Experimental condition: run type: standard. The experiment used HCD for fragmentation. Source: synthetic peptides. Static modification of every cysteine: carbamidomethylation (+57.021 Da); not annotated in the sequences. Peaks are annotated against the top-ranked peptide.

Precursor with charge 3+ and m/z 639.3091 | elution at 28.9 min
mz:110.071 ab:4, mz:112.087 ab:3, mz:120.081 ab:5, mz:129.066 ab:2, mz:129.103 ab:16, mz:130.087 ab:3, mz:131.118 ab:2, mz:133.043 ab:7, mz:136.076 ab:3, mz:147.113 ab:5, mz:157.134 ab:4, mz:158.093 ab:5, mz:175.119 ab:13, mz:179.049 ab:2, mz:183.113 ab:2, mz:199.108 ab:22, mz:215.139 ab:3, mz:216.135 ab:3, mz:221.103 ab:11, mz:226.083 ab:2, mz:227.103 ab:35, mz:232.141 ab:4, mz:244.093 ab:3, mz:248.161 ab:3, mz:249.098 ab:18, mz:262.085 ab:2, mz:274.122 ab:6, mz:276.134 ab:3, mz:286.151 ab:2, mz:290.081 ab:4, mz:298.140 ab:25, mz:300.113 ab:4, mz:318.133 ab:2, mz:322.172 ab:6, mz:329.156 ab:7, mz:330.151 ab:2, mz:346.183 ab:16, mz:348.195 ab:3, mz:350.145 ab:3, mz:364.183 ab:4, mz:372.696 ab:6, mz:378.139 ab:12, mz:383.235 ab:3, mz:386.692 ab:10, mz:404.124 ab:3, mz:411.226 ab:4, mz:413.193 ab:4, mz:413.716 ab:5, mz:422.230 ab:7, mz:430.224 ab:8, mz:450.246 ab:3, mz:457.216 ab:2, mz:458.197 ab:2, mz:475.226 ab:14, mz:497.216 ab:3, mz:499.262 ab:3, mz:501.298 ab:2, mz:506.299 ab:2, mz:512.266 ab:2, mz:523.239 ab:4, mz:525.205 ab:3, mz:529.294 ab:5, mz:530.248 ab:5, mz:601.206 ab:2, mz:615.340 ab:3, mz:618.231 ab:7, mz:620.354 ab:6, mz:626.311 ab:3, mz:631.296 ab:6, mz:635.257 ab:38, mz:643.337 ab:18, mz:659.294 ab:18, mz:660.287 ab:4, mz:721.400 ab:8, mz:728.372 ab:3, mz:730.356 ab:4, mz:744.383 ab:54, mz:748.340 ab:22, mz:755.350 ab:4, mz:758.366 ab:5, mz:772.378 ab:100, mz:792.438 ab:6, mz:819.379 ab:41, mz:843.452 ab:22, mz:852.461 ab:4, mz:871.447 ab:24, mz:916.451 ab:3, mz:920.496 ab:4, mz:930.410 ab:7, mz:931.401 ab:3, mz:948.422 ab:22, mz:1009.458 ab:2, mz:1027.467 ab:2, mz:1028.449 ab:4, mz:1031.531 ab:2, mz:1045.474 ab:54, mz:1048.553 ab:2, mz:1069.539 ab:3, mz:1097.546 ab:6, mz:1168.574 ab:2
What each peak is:
175.119  y1+
232.141  y2+
346.183  y3+
475.226  y4+
635.257  y5+
318.133  y5++
748.340  y6+
819.379  y7+
948.422  y8+
1045.474  y9+
523.239  y9++
274.122  b2+
430.224  b3+
529.294  b4+
643.337  b5+
322.172  b5++
772.378  b6+
386.692  b6++
871.447  b7+
1097.546  b9+
1168.574  b10+
158.093  y1-NH3+
329.156  y3-NH3+
457.216  y4-H2O+
458.197  y4-NH3+
618.231  y5-NH3+
930.410  y8-H2O+
931.401  y8-NH3+
1027.467  y9-H2O+
1028.449  y9-NH3+
413.193  b3-NH3+
512.266  b4-NH3+
626.311  b5-NH3+
755.350  b6-NH3+
501.298  a4+
615.340  a5+
744.383  a6+
843.452  a7+
199.108  int PE-CO
226.083  int NE-H2O
227.103  int PE
244.093  int NE
262.085  int CE-CO
290.081  int CE
298.140  int PEA
404.124  int CEN
411.226  int PEAL
499.262  int RVNE
530.248  int CRVN
112.087  imm(R-NH3)
133.043  imm(C(cam))
Assignment: ICRVNEVPEALCENGR, confident, 99%
Modifications: only the fixed ones; Monoisotopic mass: 1914.9040 Da; Explained intensity: 74%; Backbone bonds with an ion: 14 of 15; Precursor neutral mass: 1914.905 Da